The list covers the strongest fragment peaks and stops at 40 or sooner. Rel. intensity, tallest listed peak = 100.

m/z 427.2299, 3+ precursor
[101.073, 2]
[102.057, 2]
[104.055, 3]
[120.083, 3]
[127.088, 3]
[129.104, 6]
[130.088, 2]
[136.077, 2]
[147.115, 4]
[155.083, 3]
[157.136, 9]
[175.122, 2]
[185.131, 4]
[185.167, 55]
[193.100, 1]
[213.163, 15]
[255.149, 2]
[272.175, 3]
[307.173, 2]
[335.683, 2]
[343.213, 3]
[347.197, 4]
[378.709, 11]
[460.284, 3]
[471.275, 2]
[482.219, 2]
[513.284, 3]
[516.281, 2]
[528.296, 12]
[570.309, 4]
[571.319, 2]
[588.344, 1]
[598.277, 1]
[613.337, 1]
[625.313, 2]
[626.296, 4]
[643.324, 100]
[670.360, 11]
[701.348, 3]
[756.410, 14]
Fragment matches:
y1 147.115
y3 347.197
y4 460.284
y5 588.344
y1-NH3 130.088
y5-NH3 571.319
imm E 102.057
imm M 104.055
Peptide: MKTTTEQIAEK, probability 0.90
Chemical formula: C53H94N14O20S; Calculated monoisotopic mass: 1278.6490 Da; Precursor mass error: +14.8 ppm; Matched intensity: 7%; Backbone bonds with an ion: 4 of 10; From protein: Helix-turn-helix transcriptional regulator (C122C_0204, A0A9Q3XTN0); Position in protein: 1-11; Organism: Leuconostoc gasicomitatum; Observed mass: 1278.668 Da

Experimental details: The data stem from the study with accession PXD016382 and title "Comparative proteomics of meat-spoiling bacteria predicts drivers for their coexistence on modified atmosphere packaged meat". Conditions of this sample: material: bacterial cells; medium: meat simulation medium; time: exponential growth phase. The protease used was trypsin. The spectra come from Q Exactive HF-X, and fragmentation was by HCD.